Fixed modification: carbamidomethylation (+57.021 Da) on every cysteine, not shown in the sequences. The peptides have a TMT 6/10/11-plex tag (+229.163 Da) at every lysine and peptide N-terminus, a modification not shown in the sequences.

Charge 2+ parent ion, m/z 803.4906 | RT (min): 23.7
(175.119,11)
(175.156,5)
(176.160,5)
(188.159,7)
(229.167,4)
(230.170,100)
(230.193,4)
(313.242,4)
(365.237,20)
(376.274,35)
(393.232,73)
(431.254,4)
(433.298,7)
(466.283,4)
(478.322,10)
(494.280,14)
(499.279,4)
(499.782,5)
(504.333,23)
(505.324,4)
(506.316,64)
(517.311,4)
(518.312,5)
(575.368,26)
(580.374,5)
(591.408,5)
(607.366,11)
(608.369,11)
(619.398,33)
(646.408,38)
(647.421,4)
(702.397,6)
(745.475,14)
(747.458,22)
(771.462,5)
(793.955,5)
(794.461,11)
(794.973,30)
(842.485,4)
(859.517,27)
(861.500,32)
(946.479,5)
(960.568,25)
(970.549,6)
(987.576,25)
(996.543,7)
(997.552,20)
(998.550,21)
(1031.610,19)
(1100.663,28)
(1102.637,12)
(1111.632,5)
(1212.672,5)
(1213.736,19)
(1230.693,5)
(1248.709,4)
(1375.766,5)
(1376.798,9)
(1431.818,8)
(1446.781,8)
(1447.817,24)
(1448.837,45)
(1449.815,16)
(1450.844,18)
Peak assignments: 230.170 cleaved tag, 365.237 a1, 376.274 y1, 393.232 b1, 478.322 a2, 504.333 y2, 506.316 b2, 575.368 y3, 591.408 a3, 619.398 b3, 646.408 y4, 745.475 y5, 747.458 b4, 794.973 prec-NH3++, 842.485 y6-NH3, 859.517 y6, 861.500 b5, 960.568 b6, 970.549 y7-NH3, 987.576 y7, 1031.610 b7, 1100.663 y8, 1102.637 b8, 1213.736 y9, 1230.693 b9
Candidate: YIIQNVAAQK
Assignment confidence: firm
Modified residues: only the fixed ones
Molecular formula: C68[13C]8H126N16[15N]2O19
Calculated mass: 1604.9656 Da
Error: +0.7 ppm
Explained intensity: 67%
Cleavages seen: 9 of 9
Measured neutral mass: 1604.967 Da
Order not shown by the fragments: none

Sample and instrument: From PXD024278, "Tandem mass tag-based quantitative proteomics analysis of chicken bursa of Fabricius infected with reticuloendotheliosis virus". The biological material was derived from Gallus gallus. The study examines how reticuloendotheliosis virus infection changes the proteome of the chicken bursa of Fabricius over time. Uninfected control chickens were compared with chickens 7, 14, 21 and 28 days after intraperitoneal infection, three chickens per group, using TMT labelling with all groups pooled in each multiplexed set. Sample conditions: strain: specific-pathogen-free chicken; material: bursa of Fabricius; fraction: 5. Peptides were generated by digestion with trypsin. The measurements used Q Exactive Plus as the mass spectrometer and HCD for fragmentation.